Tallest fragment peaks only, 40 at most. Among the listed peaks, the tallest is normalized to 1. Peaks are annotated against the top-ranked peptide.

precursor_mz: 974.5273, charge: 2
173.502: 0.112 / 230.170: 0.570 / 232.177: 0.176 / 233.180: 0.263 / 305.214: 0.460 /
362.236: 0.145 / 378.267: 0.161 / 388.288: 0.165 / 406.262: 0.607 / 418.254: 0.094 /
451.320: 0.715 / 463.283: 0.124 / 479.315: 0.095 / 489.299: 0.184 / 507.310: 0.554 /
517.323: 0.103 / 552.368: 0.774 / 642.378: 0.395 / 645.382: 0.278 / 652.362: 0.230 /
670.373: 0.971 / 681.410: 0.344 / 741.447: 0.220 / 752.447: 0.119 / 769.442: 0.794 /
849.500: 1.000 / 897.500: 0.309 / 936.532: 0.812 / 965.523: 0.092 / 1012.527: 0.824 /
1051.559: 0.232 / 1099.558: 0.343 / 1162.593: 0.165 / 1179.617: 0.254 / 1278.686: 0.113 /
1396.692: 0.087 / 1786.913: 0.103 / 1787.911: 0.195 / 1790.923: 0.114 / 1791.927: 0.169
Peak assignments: 451.320 y1 +K[TMTpro], 552.368 y2 +T, 681.410 y3 +E, 752.447 y4 +A, 849.500 y5 +P, 936.532 y6 +S, 1051.559 y7 +D, 1179.617 y8 +Q, 1278.686 y9 +V, 406.262 b1 +[TMTpro]-T, 507.310 b2 +T, 670.373 b3 +Y, 769.442 b4 +V, 897.500 b5 +Q, 1012.527 b6 +D, 1099.558 b7 +S, 1396.692 b10 +PAE, 1162.593 y8-NH3, 489.299 b2-H2O, 652.362 b3-H2O, 378.267 a1, 479.315 a2, 642.378 a3, 741.447 a4, 965.523 parent-H2O²⁺, 305.214 whole tag
Candidate: [TMTpro]-TTYVQDSPAETK[TMTpro]
Match confidence: 99%
PTMs: a TMTpro tag on the N-terminus and a TMTpro tag on K12
Mass error: -2.3 ppm
Bond coverage: 11 of 11
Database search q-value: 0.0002
Source protein: Gamma-aminobutyric acid receptor subunit alpha-3 (Gabra3, P20236)
Location: 437-448
Organism: Rattus norvegicus
Stretches of unproven order: none

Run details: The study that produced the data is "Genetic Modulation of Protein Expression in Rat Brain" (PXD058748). Taxonomy: Rattus norvegicus. Experimental condition: material: whole brain. The digestion used trypsin. Recorded with HCD fragmentation (instrument: Orbitrap Fusion).